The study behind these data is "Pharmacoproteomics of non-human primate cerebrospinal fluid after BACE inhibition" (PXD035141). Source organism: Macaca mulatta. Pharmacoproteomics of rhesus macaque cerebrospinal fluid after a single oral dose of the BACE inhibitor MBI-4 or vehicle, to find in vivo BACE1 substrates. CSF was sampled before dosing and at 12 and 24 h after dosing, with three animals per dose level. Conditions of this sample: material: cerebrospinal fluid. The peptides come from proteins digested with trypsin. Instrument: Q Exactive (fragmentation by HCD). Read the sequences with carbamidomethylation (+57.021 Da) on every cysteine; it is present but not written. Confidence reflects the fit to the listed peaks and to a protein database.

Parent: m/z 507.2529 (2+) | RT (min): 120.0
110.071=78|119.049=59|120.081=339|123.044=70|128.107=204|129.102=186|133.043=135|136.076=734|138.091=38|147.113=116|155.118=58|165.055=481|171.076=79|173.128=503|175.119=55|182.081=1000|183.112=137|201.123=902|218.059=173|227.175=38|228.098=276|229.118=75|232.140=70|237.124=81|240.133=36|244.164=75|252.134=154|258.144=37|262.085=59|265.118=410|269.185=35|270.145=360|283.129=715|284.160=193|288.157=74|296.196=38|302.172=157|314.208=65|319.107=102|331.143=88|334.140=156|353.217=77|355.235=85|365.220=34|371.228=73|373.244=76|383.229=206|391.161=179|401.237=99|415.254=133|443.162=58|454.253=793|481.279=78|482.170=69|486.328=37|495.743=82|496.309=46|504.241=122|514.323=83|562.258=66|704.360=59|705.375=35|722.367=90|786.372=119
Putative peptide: VTSLLGCTY (99%)
Modified residues: only the fixed ones; Calculated mass: 1012.4899 Da; Precursor mass error: +1.3 ppm; Bond coverage: 7 of 8; Protein match: Hemopexin (EGK_06541, G7NE15); Position in protein: 454-462; Organism: Macaca mulatta; Neutral mass: 1012.491 Da
Fragment annotation: y1 182.081, b2 201.123, imm Y 136.076, y2 283.129, a2 173.128, y2-H2O 265.118, b3-H2O 270.145, b4-H2O 383.229, internal-TSL-H2O 284.160, internal-GC 218.059, internal-TSL 302.172, b2-H2O 183.112, imm C(cam) 133.043, internal-TSLL 415.254, internal-GCT 319.107, b4 401.237, internal-LGC 331.143, b5 514.323, a4 373.244, b3 288.157, internal-SLLG 371.228, y4-H2O 482.170, internal-SLL 314.208, internal-CT 262.085, y3 443.162, b5-H2O 496.309, internal-SLL-H2O 296.196, internal-LL 227.175, a5 486.328